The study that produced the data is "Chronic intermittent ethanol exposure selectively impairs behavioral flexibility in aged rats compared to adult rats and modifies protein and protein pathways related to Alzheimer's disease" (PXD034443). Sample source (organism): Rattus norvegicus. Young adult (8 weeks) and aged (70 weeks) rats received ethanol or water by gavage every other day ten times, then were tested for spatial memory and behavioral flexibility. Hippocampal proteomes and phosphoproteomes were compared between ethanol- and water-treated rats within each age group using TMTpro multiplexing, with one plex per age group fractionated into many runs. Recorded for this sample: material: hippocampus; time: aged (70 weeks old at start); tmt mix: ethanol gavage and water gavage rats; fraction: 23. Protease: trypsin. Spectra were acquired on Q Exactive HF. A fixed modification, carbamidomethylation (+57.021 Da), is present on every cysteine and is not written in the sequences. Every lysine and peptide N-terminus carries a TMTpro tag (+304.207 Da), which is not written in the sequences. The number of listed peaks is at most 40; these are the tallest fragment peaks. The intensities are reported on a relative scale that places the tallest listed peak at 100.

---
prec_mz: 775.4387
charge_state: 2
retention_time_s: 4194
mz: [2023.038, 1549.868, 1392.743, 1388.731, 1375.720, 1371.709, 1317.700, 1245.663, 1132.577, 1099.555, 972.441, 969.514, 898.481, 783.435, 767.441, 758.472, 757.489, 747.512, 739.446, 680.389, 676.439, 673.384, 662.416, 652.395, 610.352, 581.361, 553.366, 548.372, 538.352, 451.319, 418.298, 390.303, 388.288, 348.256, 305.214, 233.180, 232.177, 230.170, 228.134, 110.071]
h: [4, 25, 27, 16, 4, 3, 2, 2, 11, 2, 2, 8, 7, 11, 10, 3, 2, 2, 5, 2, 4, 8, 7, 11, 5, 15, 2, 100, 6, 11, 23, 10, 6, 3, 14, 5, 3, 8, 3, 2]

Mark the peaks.
- 451.319: y1 +K
- 538.352: y2 +S
- 652.395: y3 +N
- 783.435: y4 +M
- 969.514: y5 +W
- 1132.577: y6 +Y
- 418.298: b1 +I
- 581.361: b2 +Y
- 767.441: b3 +W
- 898.481: b4 +M
- 1099.555: b6 +NS
- 390.303: a1
- 553.366: a2
- 739.446: a3
- 1549.868: prec
- 305.214: whole tag

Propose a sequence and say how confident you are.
{"IYWMNSK": "very strong, 99%"}

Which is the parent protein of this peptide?
Neural cell adhesion molecule L1 (L1cam, Q05695), residues 168 to 174; number of other genes with the same peptide: 1.